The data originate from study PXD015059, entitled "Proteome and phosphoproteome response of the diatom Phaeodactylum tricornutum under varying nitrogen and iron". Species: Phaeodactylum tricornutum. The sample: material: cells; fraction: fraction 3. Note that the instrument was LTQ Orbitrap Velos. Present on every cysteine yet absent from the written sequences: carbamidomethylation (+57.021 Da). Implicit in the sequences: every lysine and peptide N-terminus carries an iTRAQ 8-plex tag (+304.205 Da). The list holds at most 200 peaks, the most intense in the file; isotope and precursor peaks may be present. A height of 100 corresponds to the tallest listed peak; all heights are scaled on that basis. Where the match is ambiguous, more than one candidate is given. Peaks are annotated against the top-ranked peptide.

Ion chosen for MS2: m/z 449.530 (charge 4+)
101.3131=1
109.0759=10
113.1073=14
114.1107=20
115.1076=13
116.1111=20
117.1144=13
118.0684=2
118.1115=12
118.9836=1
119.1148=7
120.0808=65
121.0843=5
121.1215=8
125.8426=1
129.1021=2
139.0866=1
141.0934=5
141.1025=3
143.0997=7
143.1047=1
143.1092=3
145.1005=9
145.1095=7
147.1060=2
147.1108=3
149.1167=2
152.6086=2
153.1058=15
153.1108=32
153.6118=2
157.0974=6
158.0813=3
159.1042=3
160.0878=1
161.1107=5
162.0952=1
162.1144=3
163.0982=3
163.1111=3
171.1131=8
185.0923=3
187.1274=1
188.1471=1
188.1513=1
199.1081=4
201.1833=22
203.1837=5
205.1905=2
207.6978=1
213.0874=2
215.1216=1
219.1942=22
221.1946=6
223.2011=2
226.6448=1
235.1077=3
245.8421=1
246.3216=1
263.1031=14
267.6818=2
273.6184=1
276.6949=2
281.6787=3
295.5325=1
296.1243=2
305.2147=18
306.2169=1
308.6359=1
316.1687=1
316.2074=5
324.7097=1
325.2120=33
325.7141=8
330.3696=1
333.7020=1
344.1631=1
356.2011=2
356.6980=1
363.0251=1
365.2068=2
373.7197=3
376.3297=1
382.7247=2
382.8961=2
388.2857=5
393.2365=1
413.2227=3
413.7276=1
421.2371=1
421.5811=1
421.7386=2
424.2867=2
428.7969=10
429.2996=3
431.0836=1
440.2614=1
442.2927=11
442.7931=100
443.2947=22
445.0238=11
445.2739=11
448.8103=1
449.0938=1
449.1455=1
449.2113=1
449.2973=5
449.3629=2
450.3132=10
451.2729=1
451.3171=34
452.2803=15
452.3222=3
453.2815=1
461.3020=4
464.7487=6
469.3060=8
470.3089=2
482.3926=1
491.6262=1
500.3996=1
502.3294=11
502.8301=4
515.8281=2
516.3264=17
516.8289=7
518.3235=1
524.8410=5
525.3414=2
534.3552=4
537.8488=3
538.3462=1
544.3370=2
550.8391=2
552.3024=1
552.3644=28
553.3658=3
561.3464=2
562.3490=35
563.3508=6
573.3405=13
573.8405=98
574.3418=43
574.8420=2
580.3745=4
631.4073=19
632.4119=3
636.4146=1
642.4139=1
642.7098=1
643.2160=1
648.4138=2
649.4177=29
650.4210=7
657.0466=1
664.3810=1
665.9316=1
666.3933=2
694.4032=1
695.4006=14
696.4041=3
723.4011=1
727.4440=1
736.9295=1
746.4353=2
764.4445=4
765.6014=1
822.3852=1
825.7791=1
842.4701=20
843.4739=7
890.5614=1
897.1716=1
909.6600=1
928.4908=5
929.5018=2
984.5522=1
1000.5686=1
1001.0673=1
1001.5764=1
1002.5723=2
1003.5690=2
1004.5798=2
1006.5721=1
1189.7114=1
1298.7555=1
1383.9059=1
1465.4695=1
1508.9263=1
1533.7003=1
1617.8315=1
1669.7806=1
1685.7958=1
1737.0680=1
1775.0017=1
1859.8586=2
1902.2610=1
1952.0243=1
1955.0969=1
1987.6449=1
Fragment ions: {"451.3171": "y1", "552.3644": "y2", "649.4177": "y3", "325.2120": "y3++", "764.4445": "y4", "382.7247": "y4++", "452.2803": "b1", "442.7931": "b2++", "516.3264": "b3++", "573.8405": "b4++", "534.3552": "y2-H2O", "267.6818": "y2-H2O++", "631.4073": "y3-H2O", "316.2074": "y3-H2O++", "746.4353": "y4-H2O", "373.7197": "y4-H2O++", "664.3810": "b6-NH3++", "424.2867": "a1", "445.0238": "p-H2O++++", "445.2739": "p-NH3++++", "171.1131": "internal PT-CO", "185.0923": "internal DP-CO", "199.1081": "internal PT", "213.0874": "internal DP", "235.1077": "internal FD-CO", "263.1031": "internal FD", "580.3745": "internal KF", "695.4006": "internal KFD", "305.2147": "whole tag", "113.1073": "tag reporter", "114.1107": "tag reporter", "115.1076": "tag reporter", "116.1111": "tag reporter", "117.1144": "tag reporter", "118.1115": "tag reporter", "119.1148": "tag reporter", "121.1215": "tag reporter", "306.2169": "whole tag 13C", "325.7141": "y3++ 13C", "443.2947": "b2++ 13C", "452.3222": "y1 13C", "453.2815": "b1 13C", "516.8289": "b3++ 13C", "553.3658": "y2 13C", "574.3418": "b4++ 13C", "574.8420": "b4++ 13C2", "632.4119": "y3-H2O 13C", "650.4210": "y3 13C", "696.4041": "internal KFD 13C"}
Likeliest peptide: FKFDPTK
Confidence: 99%
Mods: only the fixed ones | Formula: C64[13C]21H135N18[15N]3O20 | Share of listed intensity explained: 56% | Cleavages seen: 6 of 6 | Observed mass: 1794.091 Da | Order taken from the database: none